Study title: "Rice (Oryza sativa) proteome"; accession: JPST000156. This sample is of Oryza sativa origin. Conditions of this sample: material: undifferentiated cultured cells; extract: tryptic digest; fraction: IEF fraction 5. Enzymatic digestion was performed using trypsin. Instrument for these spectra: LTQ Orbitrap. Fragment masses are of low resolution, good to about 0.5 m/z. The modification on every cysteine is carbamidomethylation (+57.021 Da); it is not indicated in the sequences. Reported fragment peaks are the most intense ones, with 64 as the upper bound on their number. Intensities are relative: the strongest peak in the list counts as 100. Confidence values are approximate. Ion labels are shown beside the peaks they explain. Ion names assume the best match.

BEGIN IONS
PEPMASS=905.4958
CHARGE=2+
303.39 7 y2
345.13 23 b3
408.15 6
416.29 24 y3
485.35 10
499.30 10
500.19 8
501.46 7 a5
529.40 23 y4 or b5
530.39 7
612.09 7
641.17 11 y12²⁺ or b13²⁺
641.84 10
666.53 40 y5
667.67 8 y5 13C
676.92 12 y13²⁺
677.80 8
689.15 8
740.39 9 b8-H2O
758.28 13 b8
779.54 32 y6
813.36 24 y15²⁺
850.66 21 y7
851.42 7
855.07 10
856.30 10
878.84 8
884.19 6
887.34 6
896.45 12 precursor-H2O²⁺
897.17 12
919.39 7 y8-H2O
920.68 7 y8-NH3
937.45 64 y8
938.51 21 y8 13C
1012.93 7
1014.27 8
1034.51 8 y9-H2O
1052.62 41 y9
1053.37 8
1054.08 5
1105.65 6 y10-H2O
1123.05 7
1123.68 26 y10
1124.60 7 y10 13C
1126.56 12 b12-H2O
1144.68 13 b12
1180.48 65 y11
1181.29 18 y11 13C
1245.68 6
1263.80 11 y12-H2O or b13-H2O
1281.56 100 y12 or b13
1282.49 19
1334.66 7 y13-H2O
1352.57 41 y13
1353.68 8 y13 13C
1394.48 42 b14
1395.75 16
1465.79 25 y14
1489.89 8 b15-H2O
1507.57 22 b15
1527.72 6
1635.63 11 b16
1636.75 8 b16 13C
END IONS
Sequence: ALCIATGADSALHLLQR - 99%
PTMs: only the fixed ones | Chemical formula: C77H132N24O24S | Precursor mass error: +11.2 ppm | Matched intensity: 80% | Cleavages seen: 13 of 16 | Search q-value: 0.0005 | Neutral mass: 1808.977 Da | Order taken from the database: A1-L2, A5-T6, H13-L14